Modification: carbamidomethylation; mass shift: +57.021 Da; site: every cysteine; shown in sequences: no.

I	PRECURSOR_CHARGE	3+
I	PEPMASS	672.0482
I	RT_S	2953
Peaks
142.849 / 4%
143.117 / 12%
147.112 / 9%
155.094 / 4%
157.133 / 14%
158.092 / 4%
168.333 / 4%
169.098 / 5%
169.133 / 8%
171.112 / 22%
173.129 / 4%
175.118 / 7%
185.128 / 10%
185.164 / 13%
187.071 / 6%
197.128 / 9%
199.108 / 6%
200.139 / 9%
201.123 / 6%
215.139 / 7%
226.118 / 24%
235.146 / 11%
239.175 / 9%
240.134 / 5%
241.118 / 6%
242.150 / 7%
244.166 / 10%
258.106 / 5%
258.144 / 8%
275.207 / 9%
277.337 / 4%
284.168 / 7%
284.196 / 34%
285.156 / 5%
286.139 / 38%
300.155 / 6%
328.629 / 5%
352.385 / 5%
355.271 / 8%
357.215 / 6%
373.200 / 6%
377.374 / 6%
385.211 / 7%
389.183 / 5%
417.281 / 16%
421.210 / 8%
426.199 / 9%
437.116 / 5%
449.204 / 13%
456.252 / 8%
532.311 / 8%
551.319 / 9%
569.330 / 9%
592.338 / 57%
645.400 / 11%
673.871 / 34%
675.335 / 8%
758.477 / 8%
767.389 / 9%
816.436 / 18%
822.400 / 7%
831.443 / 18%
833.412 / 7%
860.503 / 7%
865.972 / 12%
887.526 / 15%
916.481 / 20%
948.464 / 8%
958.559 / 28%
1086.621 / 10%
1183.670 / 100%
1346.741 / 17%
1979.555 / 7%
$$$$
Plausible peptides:
* IGLVN(+0.98)AVYPQAELLDAAKK 0.98
Mods: deamidation on N5 | Molecular formula: C92H152N22O28 | Theoretical neutral mass: 2013.1146 Da | Matched intensity: 63% | Backbone bonds with an ion: 15 of 18 | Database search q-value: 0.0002 | From protein: short-chain-enoyl-CoA hydratase (crt, B0M9N3) | Residues: 173-191 | Observed mass: 2013.123 Da | Residues whose order the peaks leave open: I1-G2, N5-A6
Interpreted peaks: 143.117 is a2 | 147.112 is y1 | 171.112 is b2 | 187.071 is internal-N(+0.98)A | 200.139 is internal-AK | 226.118 is internal-PQ | 258.144 is y5-NH3^2 | 275.207 is y2 | 284.196 is b3 | 286.139 is internal-VN(+0.98)A | 300.155 is internal-LDA | 385.211 is internal-GLVN(+0.98) | 389.183 is internal-YPQ | 417.281 is y4 | 426.199 is internal-PQAE | 449.204 is internal-N(+0.98)AVY | 532.311 is y5 | 551.319 is b6-H2O | 569.330 is b6 | 592.338 is y11^2 | 645.400 is y6 | 673.871 is y12^2 | 758.477 is y7 | 816.436 is y15^2 | 865.972 is y16^2 | 887.526 is y8 | 958.559 is y9 | 1086.621 is y10 | 1183.670 is y11 | 1346.741 is y12

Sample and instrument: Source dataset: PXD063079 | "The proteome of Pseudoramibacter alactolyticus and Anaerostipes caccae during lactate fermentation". Species in the dataset: Anaerostipes caccae and Pseudoramibacter alactolyticus. Sample details: material: cells; time: mid-exponential phase. Protein digestion was performed with trypsin. Note that the data were acquired on Q Exactive with HCD fragmentation.